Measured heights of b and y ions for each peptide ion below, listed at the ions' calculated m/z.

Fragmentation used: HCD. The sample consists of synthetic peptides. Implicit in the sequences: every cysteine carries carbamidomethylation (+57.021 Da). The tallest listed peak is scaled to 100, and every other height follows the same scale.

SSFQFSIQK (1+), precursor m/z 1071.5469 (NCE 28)
moz 275.171 | int 34.8 | ann y2
moz 322.140 | int 9.0 | ann b3
moz 388.255 | int 46.8 | ann y3
moz 450.198 | int 58.7 | ann b4
moz 475.287 | int 100.0 | ann y4
moz 597.267 | int 46.5 | ann b5
moz 622.356 | int 72.3 | ann y5
moz 684.299 | int 41.4 | ann b6
moz 750.414 | int 21.0 | ann y6
moz 797.383 | int 23.0 | ann b7
moz 897.483 | int 26.8 | ann y7
moz 925.441 | int 14.5 | ann b8
moz 984.515 | int 4.9 | ann y8

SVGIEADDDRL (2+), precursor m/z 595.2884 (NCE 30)
moz 132.102 | int 1.3 | ann y1
moz 187.108 | int 34.9 | ann b2
moz 244.129 | int 46.0 | ann b3
moz 288.203 | int 6.4 | ann y2
moz 317.146 | int 1.2 | ann y5(2+)
moz 357.213 | int 8.1 | ann b4
moz 403.230 | int 15.1 | ann y3
moz 417.185 | int 1.2 | ann y7(2+)
moz 473.727 | int 1.5 | ann y8(2+)
moz 486.256 | int 2.8 | ann b5
moz 502.238 | int 1.5 | ann y9(2+)
moz 518.257 | int 9.6 | ann y4
moz 633.284 | int 20.2 | ann y5
moz 704.321 | int 49.0 | ann y6
moz 833.364 | int 94.9 | ann y7
moz 946.448 | int 9.6 | ann y8
moz 1003.469 | int 100.0 | ann y9

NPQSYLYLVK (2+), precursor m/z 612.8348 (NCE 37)
moz 147.113 | int 100.0 | ann y1
moz 212.103 | int 11.8 | ann b2
moz 246.181 | int 83.1 | ann y2
moz 340.162 | int 15.3 | ann b3
moz 359.265 | int 50.6 | ann y3
moz 399.742 | int 0.7 | ann y6(2+)
moz 427.194 | int 3.6 | ann b4
moz 507.287 | int 0.6 | ann y8(2+)
moz 522.329 | int 66.8 | ann y4
moz 555.813 | int 14.3 | ann y9(2+)
moz 635.413 | int 43.6 | ann y5
moz 703.341 | int 8.2 | ann b6
moz 798.476 | int 20.1 | ann y6
moz 866.404 | int 3.9 | ann b7
moz 885.508 | int 54.6 | ann y7
moz 1013.567 | int 13.5 | ann y8
moz 1110.619 | int 1.1 | ann y9

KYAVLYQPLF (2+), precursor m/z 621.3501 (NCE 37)
moz 166.086 | int 34.3 | ann y1
moz 279.170 | int 25.3 | ann y2
moz 292.166 | int 3.5 | ann b2
moz 363.203 | int 9.6 | ann b3
moz 369.713 | int 7.5 | ann b6(2+)
moz 376.223 | int 35.9 | ann y3
moz 462.271 | int 22.1 | ann b4
moz 504.282 | int 4.4 | ann y4
moz 575.355 | int 100.0 | ann b5
moz 738.419 | int 52.7 | ann b6
moz 866.477 | int 72.2 | ann b7

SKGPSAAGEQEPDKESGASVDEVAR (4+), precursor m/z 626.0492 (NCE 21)
moz 175.119 | int 2.4 | ann y1
moz 216.134 | int 3.6 | ann b2
moz 237.637 | int 0.7 | ann y4(2+)
moz 246.156 | int 7.5 | ann y2
moz 273.156 | int 0.4 | ann b3
moz 295.151 | int 9.8 | ann y5(2+)
moz 300.161 | int 0.5 | ann b7(2+)
moz 328.672 | int 0.4 | ann b8(2+)
moz 344.685 | int 13.1 | ann y6(2+)
moz 345.224 | int 11.7 | ann y3
moz 370.208 | int 0.3 | ann b4
moz 388.201 | int 12.6 | ann y7(2+)
moz 393.193 | int 3.3 | ann b9(2+)
moz 423.719 | int 2.1 | ann y8(2+)
moz 452.230 | int 1.0 | ann y9(2+)
moz 457.222 | int 7.8 | ann b10(2+)
moz 474.267 | int 18.3 | ann y4
moz 487.239 | int 8.3 | ann y14(3+)
moz 495.746 | int 0.8 | ann y10(2+)
moz 504.571 | int 0.5 | ann b15(3+)
moz 521.744 | int 22.9 | ann b11(2+)
moz 528.278 | int 2.7 | ann b6
moz 530.253 | int 0.4 | ann y15(3+)
moz 533.581 | int 0.9 | ann b16(3+)
moz 552.588 | int 2.7 | ann b17(3+)
moz 560.267 | int 0.4 | ann y11(2+)
moz 570.270 | int 2.7 | ann b12(2+)
moz 572.939 | int 2.5 | ann y16(3+)
moz 576.267 | int 9.4 | ann b18(3+)
moz 589.294 | int 100.0 | ann y5
moz 605.278 | int 15.1 | ann b19(3+)
moz 615.954 | int 0.3 | ann y17(3+)
moz 624.315 | int 0.6 | ann y12(2+)
moz 627.784 | int 0.3 | ann b13(2+)
moz 634.961 | int 0.2 | ann y18(3+)
moz 638.301 | int 2.7 | ann b20(3+)
moz 656.336 | int 1.5 | ann b8
moz 658.640 | int 0.4 | ann y19(3+)
moz 676.643 | int 6.1 | ann b21(3+)
moz 681.828 | int 0.5 | ann y13(2+)
moz 682.319 | int 0.5 | ann y20(3+)
moz 688.362 | int 14.7 | ann y6
moz 691.831 | int 0.6 | ann b14(2+)
moz 711.329 | int 0.2 | ann y21(3+)
moz 719.657 | int 2.5 | ann b22(3+)
moz 730.355 | int 28.9 | ann y14(2+)
moz 743.680 | int 0.4 | ann y22(3+)
moz 752.680 | int 0.5 | ann b23(3+)
moz 756.352 | int 3.1 | ann b15(2+)
moz 762.688 | int 1.7 | ann y23(3+)
moz 775.394 | int 11.4 | ann y7
moz 785.379 | int 4.2 | ann b9
moz 794.876 | int 5.7 | ann y15(2+)
moz 799.868 | int 3.0 | ann b16(2+)
moz 828.379 | int 12.9 | ann b17(2+)
moz 846.432 | int 0.9 | ann y8
moz 858.905 | int 2.4 | ann y16(2+)
moz 863.898 | int 25.0 | ann b18(2+)
moz 903.453 | int 1.1 | ann y9
moz 907.414 | int 30.0 | ann b19(2+)
moz 913.437 | int 2.4 | ann b10
moz 923.427 | int 0.2 | ann y17(2+)
moz 951.937 | int 0.7 | ann y18(2+)
moz 956.948 | int 6.2 | ann b20(2+)
moz 987.456 | int 0.6 | ann y19(2+)
moz 990.485 | int 0.2 | ann y10
moz 1014.461 | int 2.4 | ann b21(2+)
moz 1042.480 | int 4.3 | ann b11
moz 1078.983 | int 1.7 | ann b22(2+)
moz 1254.560 | int 0.3 | ann b13

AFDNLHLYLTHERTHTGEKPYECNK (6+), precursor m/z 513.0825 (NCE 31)
moz 131.081 | int 2.7 | ann y2(2+)
moz 147.113 | int 13.3 | ann y1
moz 219.113 | int 13.6 | ann b2
moz 261.156 | int 4.6 | ann y2
moz 405.676 | int 40.3 | ann y6(2+)
moz 421.186 | int 11.2 | ann y3
moz 469.724 | int 10.3 | ann y7(2+)
moz 544.282 | int 5.2 | ann b9(2+)
moz 550.229 | int 12.1 | ann y4
moz 561.267 | int 5.8 | ann b5
moz 562.756 | int 4.8 | ann y9(2+)
moz 583.606 | int 15.8 | ann y14(3+)
moz 613.280 | int 5.5 | ann y10(2+)
moz 629.292 | int 100.0 | ann y15(3+)
moz 662.974 | int 29.6 | ann y16(3+)
moz 700.669 | int 17.9 | ann y17(3+)
moz 713.292 | int 11.2 | ann y5
moz 755.024 | int 19.6 | ann y18(3+)
moz 792.718 | int 19.2 | ann y19(3+)
moz 810.345 | int 34.5 | ann y6
moz 838.405 | int 5.0 | ann y20(3+)

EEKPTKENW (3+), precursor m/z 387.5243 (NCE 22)
moz 205.097 | int 100.0 | ann y1
moz 259.092 | int 4.5 | ann b2
moz 319.140 | int 6.2 | ann y2
moz 387.693 | int 18.2 | ann y6(2+)
moz 421.716 | int 7.5 | ann b7(2+)
moz 451.740 | int 31.5 | ann y7(2+)
moz 478.738 | int 38.8 | ann b8(2+)
moz 516.261 | int 18.8 | ann y8(2+)
moz 576.278 | int 25.2 | ann y4
moz 677.325 | int 15.8 | ann y5
moz 774.378 | int 19.6 | ann y6

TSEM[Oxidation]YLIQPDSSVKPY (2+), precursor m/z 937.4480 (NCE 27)
moz 182.081 | int 0.9 | ann y1
moz 189.087 | int 3.7 | ann b2
moz 279.134 | int 89.3 | ann y2
moz 318.130 | int 11.7 | ann b3
moz 407.229 | int 45.0 | ann y3
moz 465.165 | int 26.0 | ann b4
moz 506.297 | int 4.4 | ann y4
moz 593.329 | int 5.4 | ann y5
moz 628.228 | int 26.5 | ann b5
moz 680.361 | int 14.1 | ann y6
moz 741.312 | int 39.9 | ann b6
moz 778.887 | int 1.5 | ann y13(2+)
moz 795.388 | int 4.0 | ann y7
moz 854.396 | int 24.9 | ann b7
moz 892.441 | int 100.0 | ann y8
moz 982.455 | int 15.6 | ann b8
moz 1020.500 | int 33.5 | ann y9
moz 1133.584 | int 39.9 | ann y10
moz 1246.668 | int 21.0 | ann y11
moz 1281.567 | int 0.9 | ann b11
moz 1368.599 | int 0.9 | ann b12
moz 1409.731 | int 12.3 | ann y12
moz 1467.667 | int 1.8 | ann b13
moz 1556.766 | int 2.5 | ann y13
moz 1595.762 | int 1.3 | ann b14
moz 1685.809 | int 0.7 | ann y14

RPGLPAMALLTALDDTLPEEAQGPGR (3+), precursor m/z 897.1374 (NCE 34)
moz 175.119 | int 29.6 | ann y1
moz 261.163 | int 10.8 | ann b5(2+)
moz 386.215 | int 13.9 | ann y4
moz 397.721 | int 13.7 | ann b8(2+)
moz 454.263 | int 14.9 | ann b9(2+)
moz 470.728 | int 14.2 | ann y9(2+)
moz 510.805 | int 8.5 | ann b10(2+)
moz 561.329 | int 13.3 | ann b11(2+)
moz 585.310 | int 19.3 | ann y6
moz 714.353 | int 7.6 | ann y7
moz 794.434 | int 10.3 | ann b8
moz 907.518 | int 21.4 | ann b9
moz 940.448 | int 100.0 | ann y9
moz 1020.602 | int 12.5 | ann b10
moz 1053.532 | int 11.0 | ann y10
moz 1384.634 | int 11.3 | ann y13

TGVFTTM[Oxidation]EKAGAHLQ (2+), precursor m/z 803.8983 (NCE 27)
moz 147.076 | int 14.2 | ann y1
moz 159.076 | int 13.2 | ann b2
moz 258.145 | int 75.5 | ann b3
moz 260.160 | int 31.4 | ann y2
moz 397.219 | int 29.3 | ann y3
moz 405.213 | int 17.3 | ann b4
moz 468.257 | int 8.3 | ann y4
moz 500.748 | int 2.1 | ann y9(2+)
moz 506.261 | int 12.7 | ann b5
moz 525.278 | int 24.2 | ann y5
moz 551.271 | int 10.9 | ann y10(2+)
moz 596.315 | int 28.0 | ann y6
moz 601.795 | int 33.4 | ann y11(2+)
moz 607.309 | int 4.5 | ann b6
moz 674.322 | int 76.5 | ann b13(2+)
moz 675.330 | int 100.0 | ann y12(2+)
moz 724.410 | int 25.5 | ann y7
moz 724.864 | int 20.7 | ann y13(2+)
moz 730.864 | int 73.4 | ann b14(2+)
moz 753.375 | int 11.7 | ann y14(2+)
moz 754.344 | int 4.9 | ann b7
moz 853.453 | int 25.4 | ann y8
moz 883.387 | int 5.0 | ann b8
moz 1000.488 | int 22.6 | ann y9
moz 1011.482 | int 5.2 | ann b9
moz 1082.519 | int 8.6 | ann b10
moz 1101.536 | int 38.0 | ann y10
moz 1202.583 | int 40.4 | ann y11
moz 1210.577 | int 15.8 | ann b12
moz 1347.636 | int 12.8 | ann b13
moz 1349.652 | int 19.7 | ann y12
moz 1460.720 | int 2.4 | ann b14

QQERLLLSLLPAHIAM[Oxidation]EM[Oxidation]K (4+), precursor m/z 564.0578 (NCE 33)
moz 147.113 | int 11.2 | ann y1
moz 257.124 | int 2.2 | ann b2
moz 271.638 | int 2.2 | ann b4(2+)
moz 294.148 | int 19.2 | ann y2
moz 328.180 | int 10.4 | ann b5(2+)
moz 353.837 | int 2.2 | ann y9(3+)
moz 384.722 | int 7.0 | ann b6(2+)
moz 423.191 | int 3.2 | ann y3
moz 441.264 | int 3.0 | ann b7(2+)
moz 446.207 | int 32.3 | ann y7(2+)
moz 481.725 | int 5.7 | ann y8(2+)
moz 484.780 | int 7.0 | ann b8(2+)
moz 530.252 | int 100.0 | ann y9(2+)
moz 542.268 | int 2.8 | ann b4
moz 570.226 | int 7.4 | ann y4
moz 586.794 | int 39.7 | ann y10(2+)
moz 623.355 | int 2.7 | ann y16(3+)
moz 641.263 | int 40.1 | ann y5
moz 643.336 | int 6.3 | ann y11(2+)
moz 655.352 | int 28.3 | ann b5
moz 666.369 | int 2.3 | ann y17(3+)
moz 686.852 | int 24.6 | ann y12(2+)
moz 709.055 | int 2.1 | ann y18(3+)
moz 743.394 | int 9.9 | ann y13(2+)
moz 754.347 | int 28.2 | ann y6
moz 768.436 | int 19.6 | ann b6
moz 891.406 | int 14.7 | ann y7
moz 934.528 | int 3.0 | ann y16(2+)
moz 962.443 | int 6.6 | ann y8
moz 968.552 | int 6.6 | ann b8
moz 1059.496 | int 44.4 | ann y9
moz 1081.636 | int 4.7 | ann b9

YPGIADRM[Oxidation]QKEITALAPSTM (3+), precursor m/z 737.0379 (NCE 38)
moz 150.058 | int 100.0 | ann y1
moz 251.106 | int 93.9 | ann y2
moz 261.123 | int 24.3 | ann b2
moz 318.145 | int 61.8 | ann b3
moz 338.138 | int 8.0 | ann y3
moz 431.229 | int 27.7 | ann b4
moz 435.191 | int 64.8 | ann y4
moz 502.266 | int 6.2 | ann b5
moz 506.228 | int 8.5 | ann y5
moz 588.795 | int 7.3 | ann b10(2+)
moz 617.293 | int 8.5 | ann b6
moz 653.316 | int 22.4 | ann b11(2+)
moz 709.858 | int 13.3 | ann b12(2+)
moz 760.382 | int 5.5 | ann b13(2+)
moz 773.394 | int 10.5 | ann b7
moz 795.901 | int 14.4 | ann b14(2+)
moz 796.910 | int 5.3 | ann y14(2+)
moz 887.961 | int 8.2 | ann b16(2+)
moz 1048.488 | int 9.1 | ann b9

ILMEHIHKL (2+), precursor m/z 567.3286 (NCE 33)
moz 132.102 | int 3.0 | ann y1
moz 227.175 | int 57.3 | ann b2
moz 260.197 | int 35.9 | ann y2
moz 324.203 | int 7.5 | ann y5(2+)
moz 358.216 | int 3.2 | ann b3
moz 397.256 | int 52.5 | ann y3
moz 454.245 | int 36.6 | ann y7(2+)
moz 487.258 | int 3.1 | ann b4
moz 501.781 | int 17.1 | ann b8(2+)
moz 510.340 | int 15.8 | ann y4
moz 510.787 | int 60.9 | ann y8(2+)
moz 624.317 | int 28.2 | ann b5
moz 647.399 | int 28.4 | ann y5
moz 737.401 | int 13.8 | ann b6
moz 874.460 | int 10.5 | ann b7
moz 907.482 | int 100.0 | ann y7
moz 1002.555 | int 2.3 | ann b8
moz 1020.566 | int 31.9 | ann y8

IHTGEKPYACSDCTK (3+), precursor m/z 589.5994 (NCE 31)
moz 147.113 | int 9.1 | ann y1
moz 248.160 | int 7.0 | ann y2
moz 251.150 | int 100.0 | ann b2
moz 352.198 | int 11.4 | ann b3
moz 382.208 | int 1.6 | ann b7(2+)
moz 385.644 | int 2.0 | ann y6(2+)
moz 408.191 | int 15.9 | ann y3
moz 421.163 | int 0.7 | ann y7(2+)
moz 463.740 | int 2.0 | ann b8(2+)
moz 499.259 | int 1.2 | ann b9(2+)
moz 502.694 | int 0.4 | ann y8(2+)
moz 523.218 | int 4.8 | ann y4
moz 538.262 | int 3.9 | ann b5
moz 551.221 | int 20.4 | ann y9(2+)
moz 579.274 | int 1.6 | ann b10(2+)
moz 610.250 | int 12.9 | ann y5
moz 615.268 | int 16.8 | ann y10(2+)
moz 622.790 | int 0.5 | ann b11(2+)
moz 666.357 | int 2.7 | ann b6
moz 679.789 | int 2.6 | ann y11(2+)
moz 680.304 | int 3.4 | ann b12(2+)
moz 708.300 | int 17.5 | ann y12(2+)
moz 758.824 | int 88.3 | ann y13(2+)
moz 760.319 | int 0.8 | ann b13(2+)
moz 770.281 | int 17.9 | ann y6
moz 810.843 | int 0.9 | ann b14(2+)
moz 827.353 | int 5.0 | ann y14(2+)
moz 841.318 | int 21.5 | ann y7
moz 926.473 | int 0.3 | ann b8
moz 997.510 | int 0.5 | ann b9
moz 1004.381 | int 8.9 | ann y8
moz 1101.434 | int 45.7 | ann y9
moz 1229.529 | int 1.3 | ann y10